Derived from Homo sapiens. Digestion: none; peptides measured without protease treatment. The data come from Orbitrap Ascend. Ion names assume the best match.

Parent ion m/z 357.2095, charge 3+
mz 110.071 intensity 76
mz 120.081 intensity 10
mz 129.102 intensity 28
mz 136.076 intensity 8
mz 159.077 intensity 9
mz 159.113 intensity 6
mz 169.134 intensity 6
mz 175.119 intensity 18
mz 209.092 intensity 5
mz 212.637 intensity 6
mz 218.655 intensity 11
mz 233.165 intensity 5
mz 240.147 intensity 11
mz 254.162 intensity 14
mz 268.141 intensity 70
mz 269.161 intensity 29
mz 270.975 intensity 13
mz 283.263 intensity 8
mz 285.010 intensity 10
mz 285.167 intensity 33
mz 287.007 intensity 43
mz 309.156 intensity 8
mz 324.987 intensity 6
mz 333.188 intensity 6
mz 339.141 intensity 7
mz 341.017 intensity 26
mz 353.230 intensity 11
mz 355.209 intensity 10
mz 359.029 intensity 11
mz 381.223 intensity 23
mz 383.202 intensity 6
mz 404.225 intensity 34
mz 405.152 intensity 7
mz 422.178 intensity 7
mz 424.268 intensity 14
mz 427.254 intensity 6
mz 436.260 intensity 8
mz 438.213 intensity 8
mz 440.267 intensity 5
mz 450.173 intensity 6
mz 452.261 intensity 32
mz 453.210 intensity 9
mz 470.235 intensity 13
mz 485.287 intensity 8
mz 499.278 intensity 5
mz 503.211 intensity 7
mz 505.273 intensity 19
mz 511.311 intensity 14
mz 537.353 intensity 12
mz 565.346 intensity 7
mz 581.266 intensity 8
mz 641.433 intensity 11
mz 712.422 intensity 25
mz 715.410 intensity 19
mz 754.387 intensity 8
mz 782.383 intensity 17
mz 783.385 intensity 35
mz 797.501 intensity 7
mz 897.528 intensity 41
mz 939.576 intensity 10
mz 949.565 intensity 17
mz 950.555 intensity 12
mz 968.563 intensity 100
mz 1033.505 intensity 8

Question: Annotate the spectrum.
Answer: 404.225 [y4] | 505.273 [y5 +T] | 715.410 [y7 +PL] | 436.260 [y8++ +R] | 968.563 [y9 +P] | 355.209 [b3 +TPR] | 452.261 [b4 +P] | 565.346 [b5 +L] | 427.254 [y8-H2O++] | 950.555 [y9-H2O] | 424.268 [a4] | 537.353 [a5]

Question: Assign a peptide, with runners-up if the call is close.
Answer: TPRPLTSARA, probability 0.99

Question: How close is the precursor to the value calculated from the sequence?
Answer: The calculated m/z comes out at 357.2086, for an error of +2.5 ppm.

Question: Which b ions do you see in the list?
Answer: b3, b4 and b5.

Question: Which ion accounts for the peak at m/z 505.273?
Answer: The m/z 505.273 peak is y5, meaning the last 5 residues (TSARA), charge 1+.